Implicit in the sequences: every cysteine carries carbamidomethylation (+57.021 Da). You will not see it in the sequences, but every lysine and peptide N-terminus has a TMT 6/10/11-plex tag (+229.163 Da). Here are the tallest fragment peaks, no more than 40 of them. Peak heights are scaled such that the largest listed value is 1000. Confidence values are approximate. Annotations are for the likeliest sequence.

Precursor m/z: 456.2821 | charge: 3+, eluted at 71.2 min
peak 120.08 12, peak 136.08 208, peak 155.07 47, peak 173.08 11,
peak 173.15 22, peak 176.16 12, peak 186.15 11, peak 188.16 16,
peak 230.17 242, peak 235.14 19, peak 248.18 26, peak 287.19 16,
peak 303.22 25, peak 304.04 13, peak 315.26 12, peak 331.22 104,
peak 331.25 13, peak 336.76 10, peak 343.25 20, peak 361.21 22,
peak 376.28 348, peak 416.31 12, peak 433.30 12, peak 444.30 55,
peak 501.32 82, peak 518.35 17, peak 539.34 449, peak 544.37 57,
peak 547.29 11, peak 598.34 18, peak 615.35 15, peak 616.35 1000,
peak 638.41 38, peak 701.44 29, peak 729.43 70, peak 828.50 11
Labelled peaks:
Imm-Y	136.08
cleaved tag	230.17
a1	303.22
b1	331.22
y1	376.28
a2	416.31
b2	444.30
b3	501.32
y2	539.34
b4-H2O	598.34
b4	616.35
y3	638.41
a5	701.44
b5	729.43
b6	828.50
Ranking:
1. TLGDIVYK	0.99
Mods: only the fixed ones | Elemental formula: C58[13C]8H109N11[15N]2O17 | Calculated monoisotopic mass: 1365.8273 Da | Explained intensity: 87% | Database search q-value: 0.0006 | Source protein: Fatty acid-binding protein, liver (Fabp1, P12710) | Measured neutral mass: 1365.824 Da | Residues the ladder does not order: none

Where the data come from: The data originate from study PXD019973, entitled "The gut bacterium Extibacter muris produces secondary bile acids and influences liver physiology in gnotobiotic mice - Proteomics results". Sample source (organism): Mus musculus. Conditions of this sample: material: liver. Digestion was done with trypsin. The instrument in this experiment was Q Exactive HF.